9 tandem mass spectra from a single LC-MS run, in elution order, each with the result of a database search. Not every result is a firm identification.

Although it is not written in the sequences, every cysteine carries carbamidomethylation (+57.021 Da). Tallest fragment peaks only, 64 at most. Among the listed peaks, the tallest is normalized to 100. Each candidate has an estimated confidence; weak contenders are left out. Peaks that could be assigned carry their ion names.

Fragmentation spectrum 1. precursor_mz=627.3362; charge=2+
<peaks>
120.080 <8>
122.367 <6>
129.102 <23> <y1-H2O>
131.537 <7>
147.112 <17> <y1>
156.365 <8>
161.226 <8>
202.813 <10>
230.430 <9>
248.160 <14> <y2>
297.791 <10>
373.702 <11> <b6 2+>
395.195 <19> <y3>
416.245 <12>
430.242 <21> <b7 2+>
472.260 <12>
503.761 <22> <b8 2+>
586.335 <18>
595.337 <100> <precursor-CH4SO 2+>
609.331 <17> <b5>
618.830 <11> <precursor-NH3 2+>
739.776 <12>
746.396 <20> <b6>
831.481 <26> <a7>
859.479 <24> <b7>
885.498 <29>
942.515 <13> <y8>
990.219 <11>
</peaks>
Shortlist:
- [Delta:H(2)C(2)]-REPISHIM[Oxidation]TK (prob. 0.85)
Calculated mass: 1252.6598 Da | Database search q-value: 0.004 | From protein: CBS domain containing protein (Fjoh_1068, A5FL09) | Residues: 4-13

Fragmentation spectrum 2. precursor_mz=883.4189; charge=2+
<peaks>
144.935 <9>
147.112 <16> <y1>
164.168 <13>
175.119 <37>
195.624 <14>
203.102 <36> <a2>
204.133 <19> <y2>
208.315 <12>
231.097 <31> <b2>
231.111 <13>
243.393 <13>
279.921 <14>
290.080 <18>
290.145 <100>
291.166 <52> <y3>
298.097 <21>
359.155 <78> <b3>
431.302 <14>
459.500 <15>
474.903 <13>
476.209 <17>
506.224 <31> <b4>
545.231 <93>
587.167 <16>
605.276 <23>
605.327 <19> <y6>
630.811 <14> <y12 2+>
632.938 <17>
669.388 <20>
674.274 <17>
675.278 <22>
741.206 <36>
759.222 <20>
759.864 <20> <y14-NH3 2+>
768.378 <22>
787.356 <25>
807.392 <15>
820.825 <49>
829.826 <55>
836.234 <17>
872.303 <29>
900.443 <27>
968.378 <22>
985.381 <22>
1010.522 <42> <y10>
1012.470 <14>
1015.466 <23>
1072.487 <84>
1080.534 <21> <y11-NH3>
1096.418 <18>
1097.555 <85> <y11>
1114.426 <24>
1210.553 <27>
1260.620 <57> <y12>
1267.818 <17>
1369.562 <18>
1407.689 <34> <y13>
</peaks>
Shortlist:
- TEQFYSGGKYNTVSGK (prob. 0.75)

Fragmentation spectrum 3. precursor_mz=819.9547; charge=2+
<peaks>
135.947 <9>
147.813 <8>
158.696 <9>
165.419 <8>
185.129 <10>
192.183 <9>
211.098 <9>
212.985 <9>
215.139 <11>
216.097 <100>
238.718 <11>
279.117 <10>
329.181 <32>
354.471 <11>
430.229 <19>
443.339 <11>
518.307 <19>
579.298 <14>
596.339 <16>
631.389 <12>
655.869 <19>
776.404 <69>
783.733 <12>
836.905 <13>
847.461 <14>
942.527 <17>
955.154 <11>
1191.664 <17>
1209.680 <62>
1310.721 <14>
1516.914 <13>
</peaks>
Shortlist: none found

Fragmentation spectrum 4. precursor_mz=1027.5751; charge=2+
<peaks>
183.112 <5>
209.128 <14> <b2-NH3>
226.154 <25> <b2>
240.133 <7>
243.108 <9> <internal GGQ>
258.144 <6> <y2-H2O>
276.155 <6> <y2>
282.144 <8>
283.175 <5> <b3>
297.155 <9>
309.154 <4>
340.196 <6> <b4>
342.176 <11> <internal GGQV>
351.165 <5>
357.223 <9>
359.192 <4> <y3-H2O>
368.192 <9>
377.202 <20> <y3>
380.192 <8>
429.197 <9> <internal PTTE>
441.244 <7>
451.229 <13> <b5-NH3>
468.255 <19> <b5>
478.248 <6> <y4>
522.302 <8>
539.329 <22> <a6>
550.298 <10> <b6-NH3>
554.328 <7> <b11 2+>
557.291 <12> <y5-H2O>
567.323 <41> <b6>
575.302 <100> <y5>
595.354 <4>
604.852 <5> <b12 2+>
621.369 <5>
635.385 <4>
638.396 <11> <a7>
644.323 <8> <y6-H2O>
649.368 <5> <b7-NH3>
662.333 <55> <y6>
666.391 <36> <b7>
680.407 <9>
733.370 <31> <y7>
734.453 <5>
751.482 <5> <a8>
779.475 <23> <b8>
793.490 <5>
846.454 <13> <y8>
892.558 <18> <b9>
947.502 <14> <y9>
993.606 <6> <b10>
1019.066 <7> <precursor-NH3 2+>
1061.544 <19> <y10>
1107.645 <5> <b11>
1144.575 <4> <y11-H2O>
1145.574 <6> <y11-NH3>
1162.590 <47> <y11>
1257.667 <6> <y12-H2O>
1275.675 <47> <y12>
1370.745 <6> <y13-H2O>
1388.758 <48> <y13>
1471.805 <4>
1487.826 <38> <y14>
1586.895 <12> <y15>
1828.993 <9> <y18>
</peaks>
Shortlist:
- [Delta:H(2)C(2)]-AKGGQVVLLTNTLASPTTEK (prob. 0.85)
Calculated mass: 2053.1419 Da | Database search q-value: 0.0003 | From protein: 4Fe-4S ferredoxin, iron-sulfur binding domain protein (Fjoh_1635, A5FJF2) | Residues: 177-196

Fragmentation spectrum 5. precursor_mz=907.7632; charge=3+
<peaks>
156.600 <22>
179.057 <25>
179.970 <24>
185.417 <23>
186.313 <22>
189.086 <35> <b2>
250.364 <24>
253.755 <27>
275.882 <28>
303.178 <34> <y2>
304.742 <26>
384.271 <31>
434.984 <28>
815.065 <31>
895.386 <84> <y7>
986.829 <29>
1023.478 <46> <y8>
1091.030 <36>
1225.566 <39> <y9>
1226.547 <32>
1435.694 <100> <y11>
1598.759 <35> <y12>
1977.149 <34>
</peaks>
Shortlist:
- STSSVQSSLVM[Oxidation]YPIW[Oxidation]KYGNEEQR (prob. 0.40)

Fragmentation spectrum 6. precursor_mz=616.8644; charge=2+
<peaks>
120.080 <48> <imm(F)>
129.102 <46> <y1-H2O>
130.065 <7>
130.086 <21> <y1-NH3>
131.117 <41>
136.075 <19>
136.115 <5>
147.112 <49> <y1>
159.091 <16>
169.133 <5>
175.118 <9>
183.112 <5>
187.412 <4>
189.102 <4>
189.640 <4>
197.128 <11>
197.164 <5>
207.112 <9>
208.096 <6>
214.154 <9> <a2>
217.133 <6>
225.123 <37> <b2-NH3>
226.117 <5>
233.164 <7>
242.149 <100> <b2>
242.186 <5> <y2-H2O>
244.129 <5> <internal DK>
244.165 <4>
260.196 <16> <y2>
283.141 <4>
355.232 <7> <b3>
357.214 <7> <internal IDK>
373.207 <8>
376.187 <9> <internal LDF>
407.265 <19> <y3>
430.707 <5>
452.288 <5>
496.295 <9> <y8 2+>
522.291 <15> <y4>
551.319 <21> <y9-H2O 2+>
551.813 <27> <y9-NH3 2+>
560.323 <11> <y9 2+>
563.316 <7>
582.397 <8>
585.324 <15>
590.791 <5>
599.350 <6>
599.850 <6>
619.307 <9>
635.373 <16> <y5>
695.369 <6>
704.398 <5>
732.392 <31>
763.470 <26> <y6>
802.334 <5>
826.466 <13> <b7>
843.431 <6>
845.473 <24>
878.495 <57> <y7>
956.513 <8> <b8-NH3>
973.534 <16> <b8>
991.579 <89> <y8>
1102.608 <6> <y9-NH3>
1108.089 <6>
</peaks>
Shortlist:
- LQIDKLDFIK (prob. 0.99)
Calculated mass: 1231.7176 Da | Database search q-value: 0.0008 | From protein: Porin (Fjoh_1779, A5FJ03) | Residues: 144-153

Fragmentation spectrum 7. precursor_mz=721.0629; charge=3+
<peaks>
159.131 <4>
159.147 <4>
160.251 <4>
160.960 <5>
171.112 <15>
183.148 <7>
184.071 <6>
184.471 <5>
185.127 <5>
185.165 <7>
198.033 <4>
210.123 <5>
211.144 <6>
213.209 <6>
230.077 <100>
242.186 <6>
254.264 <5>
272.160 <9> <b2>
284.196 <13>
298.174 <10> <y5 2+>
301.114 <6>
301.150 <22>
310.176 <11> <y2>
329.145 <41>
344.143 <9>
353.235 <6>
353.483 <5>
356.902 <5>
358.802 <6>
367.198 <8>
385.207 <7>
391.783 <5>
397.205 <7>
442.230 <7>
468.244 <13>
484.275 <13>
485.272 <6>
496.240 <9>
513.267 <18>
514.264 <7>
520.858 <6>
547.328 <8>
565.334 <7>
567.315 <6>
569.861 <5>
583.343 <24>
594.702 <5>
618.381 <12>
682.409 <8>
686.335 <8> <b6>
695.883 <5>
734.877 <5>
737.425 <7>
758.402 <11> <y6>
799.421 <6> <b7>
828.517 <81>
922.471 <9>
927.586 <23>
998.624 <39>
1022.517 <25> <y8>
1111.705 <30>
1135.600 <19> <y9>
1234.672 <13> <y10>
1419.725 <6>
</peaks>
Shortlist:
- [Acetyl]-TKEDVALKVITYYTALYK (prob. 0.30)

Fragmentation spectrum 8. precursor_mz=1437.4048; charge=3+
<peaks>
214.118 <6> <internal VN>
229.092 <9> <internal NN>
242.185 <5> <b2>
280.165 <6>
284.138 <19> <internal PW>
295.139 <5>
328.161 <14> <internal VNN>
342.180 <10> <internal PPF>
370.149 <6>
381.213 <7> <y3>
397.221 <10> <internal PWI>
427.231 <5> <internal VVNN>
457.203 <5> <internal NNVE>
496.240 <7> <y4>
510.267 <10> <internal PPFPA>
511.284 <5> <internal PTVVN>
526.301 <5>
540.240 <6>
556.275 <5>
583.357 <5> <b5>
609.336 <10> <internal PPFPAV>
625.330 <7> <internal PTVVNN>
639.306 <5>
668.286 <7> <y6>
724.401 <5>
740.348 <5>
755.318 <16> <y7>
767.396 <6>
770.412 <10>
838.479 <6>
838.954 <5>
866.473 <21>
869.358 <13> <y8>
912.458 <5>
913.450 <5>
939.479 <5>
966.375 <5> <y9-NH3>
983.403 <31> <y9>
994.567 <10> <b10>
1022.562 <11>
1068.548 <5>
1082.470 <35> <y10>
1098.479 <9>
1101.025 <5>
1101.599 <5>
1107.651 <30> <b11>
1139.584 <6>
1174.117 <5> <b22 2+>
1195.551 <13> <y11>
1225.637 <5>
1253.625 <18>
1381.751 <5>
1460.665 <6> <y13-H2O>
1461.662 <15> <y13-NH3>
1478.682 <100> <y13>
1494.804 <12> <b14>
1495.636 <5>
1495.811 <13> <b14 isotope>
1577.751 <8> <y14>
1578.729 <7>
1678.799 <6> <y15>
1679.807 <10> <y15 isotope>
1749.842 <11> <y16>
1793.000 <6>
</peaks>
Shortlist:
- IKPPFPAVSGLW[Oxidation]ANPTVVNNVETIATVPWIVNNSGDDYAK (prob. 0.35)

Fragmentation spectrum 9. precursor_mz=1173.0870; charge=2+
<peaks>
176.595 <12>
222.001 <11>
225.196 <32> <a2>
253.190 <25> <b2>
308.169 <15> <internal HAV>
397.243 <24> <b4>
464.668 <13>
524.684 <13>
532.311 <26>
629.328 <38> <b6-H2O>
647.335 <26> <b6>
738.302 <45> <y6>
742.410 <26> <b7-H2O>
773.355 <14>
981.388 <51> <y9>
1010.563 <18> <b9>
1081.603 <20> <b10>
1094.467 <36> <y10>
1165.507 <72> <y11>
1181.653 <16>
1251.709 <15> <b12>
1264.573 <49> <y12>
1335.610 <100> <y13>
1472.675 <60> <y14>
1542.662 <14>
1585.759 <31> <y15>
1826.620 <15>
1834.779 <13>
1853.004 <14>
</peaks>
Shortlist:
- [Delta:H(2)C(2)]-IISGYSILHAVALGADMCNSAR (prob. 0.90)
Calculated mass: 2344.1668 Da | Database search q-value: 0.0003 | From protein: Ferredoxin-dependent glutamate synthase (Fjoh_2409, A5FH79) | Residues: 384-405

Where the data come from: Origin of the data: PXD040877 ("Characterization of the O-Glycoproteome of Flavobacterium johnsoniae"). Organism of origin: Flavobacterium johnsoniae UW101. Cells fractionated into membrane, soluble and culture fluid; SDS-PAGE, 12 gel bands excised, in-gel trypsin digestion; label-free LC-MS/MS on Orbitrap Fusion Lumos. Conditions of this sample: strain: UW101; extract: SDS-PAGE gel bands, trypsin digest. The digestion used trypsin. The mass spectrometer was Orbitrap Fusion Lumos.